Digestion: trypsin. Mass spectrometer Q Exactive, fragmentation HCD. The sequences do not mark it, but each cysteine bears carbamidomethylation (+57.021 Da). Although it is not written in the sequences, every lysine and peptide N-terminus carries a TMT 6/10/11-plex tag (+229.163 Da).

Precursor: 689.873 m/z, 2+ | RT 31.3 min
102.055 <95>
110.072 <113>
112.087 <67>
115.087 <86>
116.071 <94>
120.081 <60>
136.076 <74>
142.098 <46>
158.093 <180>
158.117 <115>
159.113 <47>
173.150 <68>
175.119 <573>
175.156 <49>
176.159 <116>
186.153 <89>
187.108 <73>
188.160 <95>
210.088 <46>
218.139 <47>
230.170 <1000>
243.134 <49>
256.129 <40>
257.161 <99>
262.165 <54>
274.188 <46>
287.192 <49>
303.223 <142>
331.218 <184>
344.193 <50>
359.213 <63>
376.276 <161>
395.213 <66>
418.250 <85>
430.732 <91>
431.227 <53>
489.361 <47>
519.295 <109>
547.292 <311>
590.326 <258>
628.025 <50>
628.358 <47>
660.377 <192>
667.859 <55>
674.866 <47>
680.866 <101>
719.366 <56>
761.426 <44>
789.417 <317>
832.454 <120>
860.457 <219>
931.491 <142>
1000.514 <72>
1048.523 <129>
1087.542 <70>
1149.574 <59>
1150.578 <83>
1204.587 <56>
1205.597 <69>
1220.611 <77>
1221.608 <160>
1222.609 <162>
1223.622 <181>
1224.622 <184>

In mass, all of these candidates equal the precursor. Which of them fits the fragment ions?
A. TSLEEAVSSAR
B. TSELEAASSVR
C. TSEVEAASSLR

The answer is B, TSELEAASSVR. Looking at matched b and y ions, we get 10 for A, 13 for B and 6 for C.

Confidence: 99%
Fragment ions: y_1 (175.119) | y_2 (274.188) | y_6 (590.326) | y_7 (719.366) | y_8 (832.454) | y_10 (1048.523) | b_1 (331.218) | b_2 (418.250) | b_3 (547.292) | b_4 (660.377) | b_5 (789.417) | b_6 (860.457) | b_7 (931.491) | y_1-NH3 (158.093) | y_2-NH3 (257.161) | y_3-NH3 (344.193) | y_4-NH3 (431.227) | b_8-H2O (1000.514) | b_9-H2O (1087.542) | a_1 (303.223) | a_5 (761.426) | precursor-H2O++ (680.866) | int(SV-CO) (159.113) | int(SV) (187.108) | int(EL) (243.134) | imm E (102.055) | imm R-NH3 (112.087) | cleaved tag (230.170)